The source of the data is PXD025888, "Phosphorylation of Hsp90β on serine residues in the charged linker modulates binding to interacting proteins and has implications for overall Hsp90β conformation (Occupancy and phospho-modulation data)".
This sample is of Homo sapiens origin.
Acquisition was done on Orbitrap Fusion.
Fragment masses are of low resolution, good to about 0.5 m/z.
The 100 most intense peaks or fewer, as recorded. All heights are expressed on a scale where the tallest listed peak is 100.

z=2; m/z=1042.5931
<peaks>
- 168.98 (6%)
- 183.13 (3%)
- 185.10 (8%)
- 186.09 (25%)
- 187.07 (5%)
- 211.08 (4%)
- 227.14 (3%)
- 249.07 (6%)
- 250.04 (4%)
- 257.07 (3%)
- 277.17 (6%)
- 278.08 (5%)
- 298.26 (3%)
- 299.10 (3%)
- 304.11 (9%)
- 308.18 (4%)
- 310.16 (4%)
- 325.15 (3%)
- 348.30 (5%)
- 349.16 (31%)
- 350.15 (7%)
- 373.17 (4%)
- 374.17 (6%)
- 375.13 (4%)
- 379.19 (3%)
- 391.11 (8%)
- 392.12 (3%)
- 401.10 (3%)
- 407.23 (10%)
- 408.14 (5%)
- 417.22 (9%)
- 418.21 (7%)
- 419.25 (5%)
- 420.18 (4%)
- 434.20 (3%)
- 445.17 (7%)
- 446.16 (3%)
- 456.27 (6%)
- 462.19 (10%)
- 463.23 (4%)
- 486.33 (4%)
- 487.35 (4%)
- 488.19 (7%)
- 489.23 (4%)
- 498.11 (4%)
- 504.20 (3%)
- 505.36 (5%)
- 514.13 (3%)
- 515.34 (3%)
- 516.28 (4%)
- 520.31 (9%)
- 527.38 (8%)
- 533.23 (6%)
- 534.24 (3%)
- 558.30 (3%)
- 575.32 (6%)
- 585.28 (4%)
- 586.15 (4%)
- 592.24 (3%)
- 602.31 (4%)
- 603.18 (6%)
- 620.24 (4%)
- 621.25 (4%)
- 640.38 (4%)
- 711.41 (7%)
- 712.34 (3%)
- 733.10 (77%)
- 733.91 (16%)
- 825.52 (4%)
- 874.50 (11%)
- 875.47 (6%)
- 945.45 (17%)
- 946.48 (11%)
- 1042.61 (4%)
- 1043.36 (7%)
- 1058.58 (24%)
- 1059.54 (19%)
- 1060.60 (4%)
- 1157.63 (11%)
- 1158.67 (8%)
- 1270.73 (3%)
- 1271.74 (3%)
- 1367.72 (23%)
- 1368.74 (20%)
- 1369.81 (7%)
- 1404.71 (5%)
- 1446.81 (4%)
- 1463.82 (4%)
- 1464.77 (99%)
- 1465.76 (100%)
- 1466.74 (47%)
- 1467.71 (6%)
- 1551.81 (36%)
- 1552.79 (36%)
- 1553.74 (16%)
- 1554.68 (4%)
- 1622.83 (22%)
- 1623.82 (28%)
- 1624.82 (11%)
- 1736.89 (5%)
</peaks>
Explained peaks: y1 (185.10) | y2 (298.26) | y4 (456.27) | y5 (527.38) | y6 (640.38) | y7 (711.41) | y8 (874.50) | y9 (945.45) | y10 (1058.58) | y11 (1157.63) | y12 (1270.73) | y13 (1367.72) | y14 (1464.77) | y14^2+ (733.10) | y15 (1551.81) | y16 (1622.83) | b2 (186.09) | b3 (349.16) | b4 (462.19) | b5 (533.23) | b6 (620.24) | y14-H2O (1446.81) | b2-NH3 (168.98) | b4-NH3 (445.17) | b5-H2O (515.34) | b5-NH3 (516.28) | b6-H2O (602.31) | b6-NH3 (603.18) | a4 (434.20) | a6 (592.24) | b3 isotope (350.15) | b4 isotope (463.23) | y7 isotope (712.34) | y8 isotope (875.47) | y9 isotope (946.48) | y10 isotope (1059.54) | y11 isotope (1158.67) | y12 isotope (1271.74) | y13 isotope (1368.74) | y14 isotope (1465.76) | y15 isotope (1552.79)
Peptide: ANYLASPPLVIAYAIAGTIR(+10)
Reliability: confident
Modified residues: a heavy SILAC label on R20; Protein: Cytoplasmic aconitate hydratase (ACO1, P21399); Residues: 548-567